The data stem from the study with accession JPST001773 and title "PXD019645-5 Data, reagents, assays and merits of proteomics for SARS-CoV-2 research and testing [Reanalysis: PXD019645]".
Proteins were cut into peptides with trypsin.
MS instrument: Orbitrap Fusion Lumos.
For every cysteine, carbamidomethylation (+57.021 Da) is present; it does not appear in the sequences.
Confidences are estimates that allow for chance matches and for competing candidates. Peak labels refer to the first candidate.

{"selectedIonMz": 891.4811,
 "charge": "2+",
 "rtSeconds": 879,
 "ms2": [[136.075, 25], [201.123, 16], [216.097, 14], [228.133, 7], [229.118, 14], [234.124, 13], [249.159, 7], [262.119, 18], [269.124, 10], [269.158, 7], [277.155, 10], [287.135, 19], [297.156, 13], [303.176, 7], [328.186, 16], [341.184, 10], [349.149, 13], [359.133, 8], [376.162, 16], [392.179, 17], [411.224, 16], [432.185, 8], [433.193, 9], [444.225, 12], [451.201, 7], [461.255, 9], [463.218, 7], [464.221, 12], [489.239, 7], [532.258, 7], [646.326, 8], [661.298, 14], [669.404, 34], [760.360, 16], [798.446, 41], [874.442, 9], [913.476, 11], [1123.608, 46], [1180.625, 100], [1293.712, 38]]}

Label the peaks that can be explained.
- internal-LD-CO, 201.123
- internal-VQ, 228.133
- internal-LD, 229.118
- a2, 234.124
- b2, 262.119
- y2, 303.176
- b4-NH3, 359.133
- b4, 376.162
- b5, 489.239
- y6, 669.404
- y7, 798.446
- y8, 913.476
- y10, 1123.608
- y11, 1180.625
- y12, 1293.712

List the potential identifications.
1. NFGGLLGPLDEPVAVQR, high